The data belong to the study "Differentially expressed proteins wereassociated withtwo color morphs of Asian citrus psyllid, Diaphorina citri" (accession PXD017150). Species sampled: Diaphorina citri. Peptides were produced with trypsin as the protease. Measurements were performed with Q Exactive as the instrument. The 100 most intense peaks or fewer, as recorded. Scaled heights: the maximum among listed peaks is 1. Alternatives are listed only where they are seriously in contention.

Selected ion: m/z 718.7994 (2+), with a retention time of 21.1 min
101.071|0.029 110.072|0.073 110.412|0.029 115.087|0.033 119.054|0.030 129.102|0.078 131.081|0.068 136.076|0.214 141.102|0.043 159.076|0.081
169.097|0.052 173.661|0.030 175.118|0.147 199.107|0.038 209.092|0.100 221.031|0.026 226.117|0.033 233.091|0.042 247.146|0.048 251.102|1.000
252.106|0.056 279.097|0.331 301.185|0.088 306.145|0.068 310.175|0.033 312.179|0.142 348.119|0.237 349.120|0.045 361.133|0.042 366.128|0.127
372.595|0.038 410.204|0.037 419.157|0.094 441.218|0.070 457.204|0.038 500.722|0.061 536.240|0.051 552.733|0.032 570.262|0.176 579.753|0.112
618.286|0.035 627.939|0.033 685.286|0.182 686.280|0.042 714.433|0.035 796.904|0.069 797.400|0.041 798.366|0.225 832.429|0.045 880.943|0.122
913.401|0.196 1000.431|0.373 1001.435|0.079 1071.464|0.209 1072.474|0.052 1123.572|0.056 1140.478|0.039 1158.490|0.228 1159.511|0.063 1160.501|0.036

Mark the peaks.
ion	m/z
y1	175.118
y2	312.179
y3	441.218
y4	570.262
y5	685.286
y6	798.366
y7	913.401
y7++	457.204
y8	1000.431
y8++	500.722
y9	1071.464
y9++	536.240
y10	1158.490
y10++	579.753
b2	279.097
b3	366.128
y10-H2O	1140.478
b3-H2O	348.119
b4-H2O	419.157
a2	251.102
SA-CO internal	131.081
SA internal	159.076
SASD internal	361.133
immonium H	110.072
immonium Y	136.076
a2 iso1	252.106
b3-H2O iso1	349.120
y8 iso1	1001.435
y9 iso1	1072.474

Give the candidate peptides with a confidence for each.
DYSASDLDEEHR
Match confidence: almost certain, 99%
Other candidates: n/a

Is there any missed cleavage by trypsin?
No missed sites.

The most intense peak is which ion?
Ion: a2. m/z: 251.102. Corresponds to the first 2 residues (DY), charge 1+, minus CO.

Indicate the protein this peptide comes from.
Phenoloxidase subunit 1-like (LOC103506840, A0A3Q0IMZ9), residues 226 to 237 (not unique: other genes encoding it, 1).